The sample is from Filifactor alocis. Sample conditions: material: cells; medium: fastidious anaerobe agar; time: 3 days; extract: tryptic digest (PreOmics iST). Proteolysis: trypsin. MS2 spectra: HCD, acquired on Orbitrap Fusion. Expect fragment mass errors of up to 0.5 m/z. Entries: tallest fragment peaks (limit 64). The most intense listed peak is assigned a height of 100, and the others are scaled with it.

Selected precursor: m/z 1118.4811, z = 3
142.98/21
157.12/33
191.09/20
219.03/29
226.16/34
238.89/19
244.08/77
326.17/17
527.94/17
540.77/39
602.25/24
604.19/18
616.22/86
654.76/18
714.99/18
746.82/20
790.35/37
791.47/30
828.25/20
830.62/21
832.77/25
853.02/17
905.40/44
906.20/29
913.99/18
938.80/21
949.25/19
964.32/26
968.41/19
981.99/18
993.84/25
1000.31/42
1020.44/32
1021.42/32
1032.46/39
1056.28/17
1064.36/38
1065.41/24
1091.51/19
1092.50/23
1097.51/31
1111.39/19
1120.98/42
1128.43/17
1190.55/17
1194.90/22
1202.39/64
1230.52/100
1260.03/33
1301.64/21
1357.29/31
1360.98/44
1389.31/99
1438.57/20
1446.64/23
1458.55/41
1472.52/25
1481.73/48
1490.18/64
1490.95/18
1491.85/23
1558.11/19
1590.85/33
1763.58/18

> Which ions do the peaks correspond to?
b2 (157.12) | b3-H2O (226.16) | y4^2+ (238.89) | b3 (244.08) | b7-H2O or y11^2+ (616.22) | y13^2+ or y20-H2O^3+ (746.82) | y7 (790.35) | y8 (905.40) | y8 iso1 (906.20) | y16^2+ (913.99) | y17^2+ (949.25) | y27^3+ (993.84) | y18^2+ (1000.31) | y9 (1020.44) | y19^2+ (1064.36) | b21^2+ (1111.39) | y20^2+ (1128.43) | y21^2+ (1202.39) | y11 (1230.52) | y22^2+ (1260.03) | y24^2+ (1360.98) | y25^2+ (1389.31) | b14-H2O (1438.57) | y26^2+ (1446.64) | y27^2+ (1490.18) | y13 (1491.85)

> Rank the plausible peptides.
GVSMSDGTTDFQETAGDYNM[Oxidation]PIDDSKVEEAK, 0.99

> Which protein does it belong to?
ABC transporter, substrate-binding protein, family 5 (HMPREF0389_00804, D6GQ29), residues 343 to 373.